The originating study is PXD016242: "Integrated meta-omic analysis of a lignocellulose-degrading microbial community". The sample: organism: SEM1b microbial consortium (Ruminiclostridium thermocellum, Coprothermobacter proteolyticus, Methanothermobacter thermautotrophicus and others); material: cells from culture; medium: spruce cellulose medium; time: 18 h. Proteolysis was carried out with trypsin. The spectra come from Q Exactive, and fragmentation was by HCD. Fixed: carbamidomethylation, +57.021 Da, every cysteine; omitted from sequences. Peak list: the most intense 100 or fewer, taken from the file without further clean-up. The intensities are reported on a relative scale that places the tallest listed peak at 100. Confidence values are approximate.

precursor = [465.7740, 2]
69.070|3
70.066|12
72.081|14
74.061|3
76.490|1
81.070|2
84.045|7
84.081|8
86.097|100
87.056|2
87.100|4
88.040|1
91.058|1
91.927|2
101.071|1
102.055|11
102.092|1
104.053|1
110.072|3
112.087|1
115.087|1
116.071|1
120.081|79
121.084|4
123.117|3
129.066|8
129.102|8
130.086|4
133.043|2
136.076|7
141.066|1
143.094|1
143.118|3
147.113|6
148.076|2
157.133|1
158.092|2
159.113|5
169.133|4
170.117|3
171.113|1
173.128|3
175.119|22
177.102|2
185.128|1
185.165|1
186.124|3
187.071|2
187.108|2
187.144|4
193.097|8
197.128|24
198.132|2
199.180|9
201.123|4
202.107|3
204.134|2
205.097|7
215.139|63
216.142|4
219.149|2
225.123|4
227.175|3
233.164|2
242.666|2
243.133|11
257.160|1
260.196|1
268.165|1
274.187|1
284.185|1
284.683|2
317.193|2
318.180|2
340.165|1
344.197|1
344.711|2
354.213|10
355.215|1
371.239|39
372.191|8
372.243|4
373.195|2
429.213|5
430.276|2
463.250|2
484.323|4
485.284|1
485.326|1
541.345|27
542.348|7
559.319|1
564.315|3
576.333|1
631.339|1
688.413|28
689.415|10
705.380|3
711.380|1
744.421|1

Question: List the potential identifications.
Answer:
- EIFGLPVR	0.99

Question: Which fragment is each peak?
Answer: Imm-P = 70.066 | Imm-V = 72.081 | Imm-E-H2O = 84.045 | Imm-L/I = 86.097 | Imm-L/I M+1 = 87.100 | a(1) = 102.055 | Imm-R-NH3 = 112.087 | Imm-F = 120.081 | Imm-F M+1 = 121.084 | internal GL-CO = 143.118 | y(1)-NH3 = 158.092 | internal PV-CO = 169.133 | internal GL = 171.113 | y(1) = 175.119 | internal FG-CO = 177.102 | internal PV = 197.128 | internal PV M+1 = 198.132 | internal FG = 205.097 | a(2) = 215.139 | a(2) M+1 = 216.142 | b(2)-H2O = 225.123 | y(4)++ = 242.666 | b(2) = 243.133 | y(2)-NH3 = 257.160 | internal GLP = 268.165 | y(2) = 274.187 | internal IFG = 318.180 | y(6)++ = 344.711 | y(3)-NH3 = 354.213 | y(3)-NH3 M+1 = 355.215 | y(3) = 371.239 | b(3)-H2O = 372.191 | y(3) M+1 = 372.243 | b(3)-H2O M+1 = 373.195 | b(4)-H2O = 429.213 | y(4) = 484.323 | y(4) M+1 = 485.326 | y(5) = 541.345 | y(5) M+1 = 542.348 | y(6) = 688.413 | y(6) M+1 = 689.415

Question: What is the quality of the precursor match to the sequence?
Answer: m/z calculated: 465.7740. Resulting error: 0.0 ppm.

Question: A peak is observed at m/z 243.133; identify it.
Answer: Peak at m/z 243.133, assigned b(2): the first 2 residues (EI), charge 1+.

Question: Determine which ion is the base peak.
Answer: Identity of m/z 86.097: Imm-L/I - the immonium ion of leucine or isoleucine.

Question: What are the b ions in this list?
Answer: b2.